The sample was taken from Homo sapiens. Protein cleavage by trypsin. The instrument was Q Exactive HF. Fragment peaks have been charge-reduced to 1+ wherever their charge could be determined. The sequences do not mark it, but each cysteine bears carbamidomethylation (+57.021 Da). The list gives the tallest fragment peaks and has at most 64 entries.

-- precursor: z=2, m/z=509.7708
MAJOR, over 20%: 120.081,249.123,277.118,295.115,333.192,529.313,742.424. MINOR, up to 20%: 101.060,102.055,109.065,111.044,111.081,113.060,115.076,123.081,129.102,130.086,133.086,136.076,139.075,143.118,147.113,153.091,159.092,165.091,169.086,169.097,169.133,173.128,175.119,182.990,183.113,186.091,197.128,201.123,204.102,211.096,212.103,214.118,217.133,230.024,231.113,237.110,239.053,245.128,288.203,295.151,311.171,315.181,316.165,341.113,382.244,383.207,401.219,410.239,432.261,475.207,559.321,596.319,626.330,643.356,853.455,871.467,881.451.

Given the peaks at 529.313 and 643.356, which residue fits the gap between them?
The gap comes to 114.043. The residue that fits is asparagine (N), residue mass 114.043.

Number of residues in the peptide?
The peptide is 8 residues long.

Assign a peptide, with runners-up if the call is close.
FEVNPVWK
P(correct): 0.99

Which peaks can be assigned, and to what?
147.113: y1 | 333.192: y2 | 432.261: y3 | 529.313: y4 | 643.356: y5 | 742.424: y6 | 871.467: y7 | 277.118: b2 | 129.102: y1-H2O | 130.086: y1-NH3 | 315.181: y2-H2O | 316.165: y2-NH3 | 626.330: y5-NH3 | 853.455: y7-H2O | 249.123: a2 | 169.133: int PV-CO | 197.128: int PV | 212.103: int NP | 214.118: int VN | 311.171: int VNP | 383.207: int PVW | 410.239: int VNPV | 102.055: imm(E) | 120.081: imm(F) | 159.092: imm(W)

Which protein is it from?
CTP synthase 1 (CTPS1, P17812), residues 482 to 489.